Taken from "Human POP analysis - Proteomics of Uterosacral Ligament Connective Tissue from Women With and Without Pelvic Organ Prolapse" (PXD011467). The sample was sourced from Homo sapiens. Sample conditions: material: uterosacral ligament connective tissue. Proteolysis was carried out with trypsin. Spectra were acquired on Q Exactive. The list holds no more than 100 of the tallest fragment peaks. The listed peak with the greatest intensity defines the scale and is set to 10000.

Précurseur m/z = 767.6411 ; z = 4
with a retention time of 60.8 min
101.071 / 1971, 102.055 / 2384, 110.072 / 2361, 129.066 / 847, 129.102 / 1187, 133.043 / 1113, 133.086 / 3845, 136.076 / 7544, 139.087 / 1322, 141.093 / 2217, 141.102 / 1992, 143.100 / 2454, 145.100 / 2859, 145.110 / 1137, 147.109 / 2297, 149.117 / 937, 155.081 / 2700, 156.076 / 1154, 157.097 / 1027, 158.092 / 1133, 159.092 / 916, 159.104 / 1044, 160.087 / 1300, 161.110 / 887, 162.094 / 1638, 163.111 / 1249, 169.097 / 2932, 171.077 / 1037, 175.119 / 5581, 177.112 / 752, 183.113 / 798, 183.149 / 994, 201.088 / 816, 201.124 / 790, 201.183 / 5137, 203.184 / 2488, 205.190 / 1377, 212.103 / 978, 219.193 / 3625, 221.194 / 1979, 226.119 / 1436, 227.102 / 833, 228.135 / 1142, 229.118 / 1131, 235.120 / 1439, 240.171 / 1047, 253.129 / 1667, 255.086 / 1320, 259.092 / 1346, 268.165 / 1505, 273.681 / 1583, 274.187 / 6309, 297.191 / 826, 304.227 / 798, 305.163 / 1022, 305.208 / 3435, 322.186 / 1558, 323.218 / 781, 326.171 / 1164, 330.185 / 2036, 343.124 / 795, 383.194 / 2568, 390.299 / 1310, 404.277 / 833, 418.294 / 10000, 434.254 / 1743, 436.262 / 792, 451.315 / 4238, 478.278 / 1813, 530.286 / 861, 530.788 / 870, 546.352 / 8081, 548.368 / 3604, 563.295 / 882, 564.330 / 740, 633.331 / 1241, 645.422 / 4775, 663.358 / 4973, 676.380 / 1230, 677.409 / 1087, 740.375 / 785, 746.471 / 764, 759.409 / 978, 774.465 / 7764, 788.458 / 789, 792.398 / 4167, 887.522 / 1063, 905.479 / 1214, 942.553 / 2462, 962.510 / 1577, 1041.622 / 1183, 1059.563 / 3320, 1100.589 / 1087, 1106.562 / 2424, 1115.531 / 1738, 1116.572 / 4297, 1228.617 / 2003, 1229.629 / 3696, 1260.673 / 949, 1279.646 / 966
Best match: (itraq8)-LQVEPAVDTSGVQC(cam)YGPGIEGQGVFR (confidence 99%)
Elemental formula: C127[13C]7H211N36[15N]O43S | Error: -1.1 ppm | Matched intensity: 43% | Backbone bonds with an ion: 16 of 25 | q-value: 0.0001 | Residues whose order the peaks leave open: P5-A6, D8-C14, G21-Q22, G23-V24
Fragment assignments:
mz,ion
101.071,Imm-Q
102.055,Imm-E
133.043,Imm-C(cam)
136.076,Imm-Y
158.092,y1-NH3+
175.119,y1+
212.103,int(GPG)
268.165,int(PAV)
305.163,y2-NH3+
322.186,y2+
326.171,int(VEP)
383.194,int(PAVD)
390.299,a1+
418.294,b1+
478.278,y4+
530.286,y10++
530.788,y10++ M+1
546.352,b2+
645.422,b3+
663.358,y6+
746.471,a4+
774.465,b4+
792.398,y7+
905.479,y8+
942.553,b6+
962.510,y9+
1041.622,b7+
1059.563,y10+
1116.572,y11+
1279.646,y12+